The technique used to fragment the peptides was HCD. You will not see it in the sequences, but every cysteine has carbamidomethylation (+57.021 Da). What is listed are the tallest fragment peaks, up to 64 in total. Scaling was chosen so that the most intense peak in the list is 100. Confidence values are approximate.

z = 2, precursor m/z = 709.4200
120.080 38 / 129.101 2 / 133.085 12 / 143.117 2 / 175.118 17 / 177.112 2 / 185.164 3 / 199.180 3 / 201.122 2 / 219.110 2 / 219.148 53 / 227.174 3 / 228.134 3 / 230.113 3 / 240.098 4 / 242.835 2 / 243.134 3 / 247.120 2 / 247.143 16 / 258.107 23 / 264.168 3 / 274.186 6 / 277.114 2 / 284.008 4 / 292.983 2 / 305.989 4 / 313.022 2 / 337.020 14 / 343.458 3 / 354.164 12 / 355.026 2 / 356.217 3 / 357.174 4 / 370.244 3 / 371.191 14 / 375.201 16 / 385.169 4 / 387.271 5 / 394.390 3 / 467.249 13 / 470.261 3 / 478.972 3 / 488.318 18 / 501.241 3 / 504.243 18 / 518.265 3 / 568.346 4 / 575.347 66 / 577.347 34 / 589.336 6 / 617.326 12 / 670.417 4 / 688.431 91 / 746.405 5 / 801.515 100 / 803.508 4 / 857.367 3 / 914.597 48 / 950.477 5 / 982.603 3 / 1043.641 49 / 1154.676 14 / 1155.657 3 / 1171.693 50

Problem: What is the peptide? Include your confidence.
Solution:
* FVQELLLSTLVR: 0.99

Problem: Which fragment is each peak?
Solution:
- 801.515: y7
- 688.431: y6
- 575.347: y5
- 219.148: a2
- 1171.693: y10
- 1043.641: y9
- 914.597: y8
- 120.080: imm F
- 577.347: y10-18^2
- 258.107: int. QE
- 504.243: b4
- 488.318: y4
- 175.118: y1
- 247.143: b2
- 375.201: b3
- 371.191: int. QEL
- 1154.676: y10-17
- 617.326: b5
- 274.186: y2
- 387.271: y3
- 240.098: int. QE-18
- 670.417: y6-18
- 357.174: int. VQE
- 243.134: int. EL
- 199.180: int. LL-28
- 230.113: int. QE-28
- 228.134: int. VQ
- 227.174: int. LL
- 356.217: int. ELL
- 470.261: int. VQEL
- 370.244: y3-17
- 201.122: int. LS

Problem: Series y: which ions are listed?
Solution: y1, y2, y3, y4, y5, y6, y7, y8, y9 and y10.

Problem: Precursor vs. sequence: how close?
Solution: The calculated m/z is 709.4243, so the error is -6.1 ppm.

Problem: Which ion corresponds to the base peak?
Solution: That peak, m/z 801.515, is y7: the last 7 residues (LLSTLVR), charge 1+.